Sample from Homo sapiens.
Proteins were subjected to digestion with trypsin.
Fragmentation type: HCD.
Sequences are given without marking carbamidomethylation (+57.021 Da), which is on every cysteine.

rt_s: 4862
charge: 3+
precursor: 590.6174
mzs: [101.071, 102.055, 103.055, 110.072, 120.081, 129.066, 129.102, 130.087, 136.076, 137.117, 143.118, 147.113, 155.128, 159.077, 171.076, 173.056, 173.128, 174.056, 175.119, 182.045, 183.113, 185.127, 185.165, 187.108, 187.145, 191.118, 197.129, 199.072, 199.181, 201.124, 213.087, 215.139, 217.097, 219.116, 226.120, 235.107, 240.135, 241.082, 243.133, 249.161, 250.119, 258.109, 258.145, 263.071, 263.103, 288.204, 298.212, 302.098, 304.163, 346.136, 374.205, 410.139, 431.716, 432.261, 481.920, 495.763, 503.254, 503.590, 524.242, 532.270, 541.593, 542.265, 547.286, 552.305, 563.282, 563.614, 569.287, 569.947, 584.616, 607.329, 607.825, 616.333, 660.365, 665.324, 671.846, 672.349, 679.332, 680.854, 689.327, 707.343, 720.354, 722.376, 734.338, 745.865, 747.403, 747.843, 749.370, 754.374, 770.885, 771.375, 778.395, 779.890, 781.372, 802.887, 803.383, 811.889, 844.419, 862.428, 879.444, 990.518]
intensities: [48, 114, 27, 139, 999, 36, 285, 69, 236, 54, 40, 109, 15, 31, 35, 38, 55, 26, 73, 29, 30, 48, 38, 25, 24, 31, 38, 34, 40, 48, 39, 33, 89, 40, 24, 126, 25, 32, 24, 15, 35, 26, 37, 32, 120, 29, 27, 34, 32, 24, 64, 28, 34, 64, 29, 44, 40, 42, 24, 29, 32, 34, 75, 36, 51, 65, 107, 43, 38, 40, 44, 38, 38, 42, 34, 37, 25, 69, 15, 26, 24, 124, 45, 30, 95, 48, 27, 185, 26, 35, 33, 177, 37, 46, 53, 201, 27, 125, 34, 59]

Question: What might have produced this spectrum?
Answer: FDM(ox)EQLKDSIDREK
Confidence in the match: confident, 99%

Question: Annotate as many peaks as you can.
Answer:
101.071	immonium Q
102.055	immonium E
120.081	immonium F
129.102	y1-H2O
130.087	y1-NH3
147.113	y1
173.128	internal SI-CO
183.113	internal SI-H2O
201.124	internal SI
235.107	a2
258.109	internal EQ
258.145	y2-H2O
263.071	internal DM(ox)
263.103	b2
374.205	y6++
410.139	b3
431.716	y7++
432.261	y3
495.763	y8++
503.254	y12+++
503.590	y12+++ isotope
541.593	y13+++
547.286	y4
552.305	y9++
569.287	parent-CH4SO+++
584.616	parent-H2O+++
607.329	y10-H2O++
607.825	y10-NH3++
616.333	y10++
660.365	y5
671.846	y11-H2O++
672.349	y11-NH3++
680.854	y11++
722.376	y12-CH4SO++
745.865	y12-NH3++
747.403	y6
747.843	b12++
754.374	y12++
779.890	y13-CH4SO++
802.887	y13-H2O++
803.383	y13-NH3++
811.889	y13++
844.419	y7-H2O
862.428	y7
990.518	y8